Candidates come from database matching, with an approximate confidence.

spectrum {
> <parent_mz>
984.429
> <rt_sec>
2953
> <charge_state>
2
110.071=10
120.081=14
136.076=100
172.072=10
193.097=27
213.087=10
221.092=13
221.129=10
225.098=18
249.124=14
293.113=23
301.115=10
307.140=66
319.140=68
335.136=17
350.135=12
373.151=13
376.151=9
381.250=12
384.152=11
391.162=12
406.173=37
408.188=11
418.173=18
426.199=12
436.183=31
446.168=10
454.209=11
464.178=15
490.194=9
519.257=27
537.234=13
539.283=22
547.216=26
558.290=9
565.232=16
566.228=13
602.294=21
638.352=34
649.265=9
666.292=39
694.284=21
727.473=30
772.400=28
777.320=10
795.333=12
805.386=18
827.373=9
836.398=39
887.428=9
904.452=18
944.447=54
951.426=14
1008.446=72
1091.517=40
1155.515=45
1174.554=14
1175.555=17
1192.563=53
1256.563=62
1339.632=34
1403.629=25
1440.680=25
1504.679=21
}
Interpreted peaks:
319.140,y2 +HY
406.173,y3 +S
519.257,y4 +L
666.292,y5 +M(ox)
836.398,y7 +GL
951.426,y8 +D
1008.446,y9 +G
1155.515,y10 +F
1256.563,y11 +T
1403.629,y12 +F
1504.679,y13 +T
172.072,b3 +GGG
335.136,b4 +Y
464.178,b5 +E
602.294,y5-64
772.400,y7-64
887.428,y8-64
944.447,y9-64
1091.517,y10-64
1192.563,y11-64
1339.632,y12-64
1440.680,y13-64
446.168,b5-18
547.216,b6-18
694.284,b7-18
795.333,b8-18
307.140,a4
436.183,a5
193.097,int(GY-28)
221.092,int(GY)
221.129,int(TF-28)
225.098,int(SH)
249.124,int(TF)
293.113,int(YE)
350.135,int(GYE)
110.071,immonium H
120.081,immonium F
136.076,immonium Y
Suggested sequence: GGGYETFTFGDGLM(ox)LSHY
Confidence: 99%
Other possibilities: none in contention
PTMs: oxidation on M14 | Molecular formula: C89H122N20O29S | Theoretical neutral mass: 1966.8407 Da | Explained intensity: 76% | Backbone bonds with an ion: 13 of 17 | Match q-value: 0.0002 | Precursor neutral mass: 1966.843 Da

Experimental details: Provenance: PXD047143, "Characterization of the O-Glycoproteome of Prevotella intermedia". The specimen is from Prevotella intermedia ATCC 25611 = DSM 20706. Conditions of this sample: strain: ATCC 25611. Digestion enzyme: trypsin. Measurements were performed with Orbitrap Fusion Lumos as the instrument.